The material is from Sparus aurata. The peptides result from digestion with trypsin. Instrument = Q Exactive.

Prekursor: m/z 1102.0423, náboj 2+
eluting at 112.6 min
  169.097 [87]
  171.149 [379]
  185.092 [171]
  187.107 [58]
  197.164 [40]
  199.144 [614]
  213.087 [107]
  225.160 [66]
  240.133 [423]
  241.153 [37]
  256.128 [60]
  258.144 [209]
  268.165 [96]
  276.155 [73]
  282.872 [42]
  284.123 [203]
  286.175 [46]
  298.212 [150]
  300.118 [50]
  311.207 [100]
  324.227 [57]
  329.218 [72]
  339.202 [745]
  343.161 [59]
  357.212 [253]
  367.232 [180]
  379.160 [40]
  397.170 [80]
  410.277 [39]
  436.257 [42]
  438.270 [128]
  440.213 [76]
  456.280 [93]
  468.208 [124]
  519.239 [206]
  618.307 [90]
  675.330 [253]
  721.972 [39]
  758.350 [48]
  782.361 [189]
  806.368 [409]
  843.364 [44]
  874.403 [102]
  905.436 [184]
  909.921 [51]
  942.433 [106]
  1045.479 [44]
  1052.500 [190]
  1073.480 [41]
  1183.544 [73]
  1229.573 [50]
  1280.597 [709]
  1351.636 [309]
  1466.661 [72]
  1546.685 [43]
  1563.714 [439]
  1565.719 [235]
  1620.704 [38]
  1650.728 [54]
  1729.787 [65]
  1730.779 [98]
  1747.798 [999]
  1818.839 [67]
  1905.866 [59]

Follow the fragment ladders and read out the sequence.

The neutral mass is 2202.070 Da for the 2+ precursor at m/z 1102.0423.

y series, read from the C-terminus, beginning at water plus a proton (19.018):
y2 276.155: +257.137 = a gap consistent with E + K, or R + T
y4 519.239: +243.084 = a gap consistent with D + Q, or E + N, or G + W
y5 618.307: +99.068 = V
y6 675.330: +57.023 = G
y7 806.368: +131.038 = M
y8 905.436: +99.068 = V
y9 1052.500: +147.064 = F
y10 1183.544: +131.044 = M
y11 1280.597: +97.053 = P
y12 1351.636: +71.039 = A
y13 1466.661: +115.025 = D
y14 1563.714: +97.053 = P
y16 1747.798: +184.084 = a gap consistent with P + S
y17 1818.839: +71.041 = A
y18 1905.866: +87.027 = S
The gap from the last y ion to the whole peptide (MH+) is 297.21, which corresponds to an unresolved gap

From a start of one proton (1.007), the b ions read from the N-terminal end:
b2 199.144: +198.137 = tentatively V + V
b3 298.212: +99.068 = V
b5 456.280: +158.068 = a gap consistent with A + S, or G + T

Result: [198.137 Da]VSA[184.084 Da]PDAPMFVMGV[243.084 Da][257.137 Da], incomplete where a mass is shown.

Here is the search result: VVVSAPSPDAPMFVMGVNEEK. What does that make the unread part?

198.137 Da is VV, whose residues add up to 198.137.
184.084 Da is PS, whose residues add up to 184.085.
243.084 Da is NE, whose residues add up to 243.086.
257.137 Da is EK, whose residues add up to 257.138.
Whole peptide: calculated 2202.070 Da, measured 2202.070.

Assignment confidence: 99%
What each peak is: 169.097 (AP internal) | 171.149 (a2) | 185.092 (PS internal) | 187.107 (VS internal) | 199.144 (b2) | 213.087 (PD internal) | 256.128 (SAP internal) | 258.144 (y2-H2O) | 268.165 (VVS-H2O internal) | 276.155 (y2) | 284.123 (PDA internal) | 286.175 (VVS internal) | 298.212 (b3) | 300.118 (SPD internal) | 343.161 (VNE internal) | 357.212 (VVSA internal) | 367.232 (b4-H2O) | 397.170 (PSPD internal) | 438.270 (b5-H2O) | 456.280 (b5) | 468.208 (PSPDA internal) | 519.239 (y4) | 618.307 (y5) | 675.330 (y6) | 782.361 (y14^2+) | 806.368 (y7) | 874.403 (y16^2+) | 905.436 (y8) | 909.921 (y17^2+) | 1052.500 (y9) | 1183.544 (y10) | 1280.597 (y11) | 1351.636 (y12) | 1466.661 (y13) | 1546.685 (y14-NH3) | 1563.714 (y14) | 1729.787 (y16-H2O) | 1730.779 (y16-NH3) | 1747.798 (y16) | 1818.839 (y17) | 1905.866 (y18)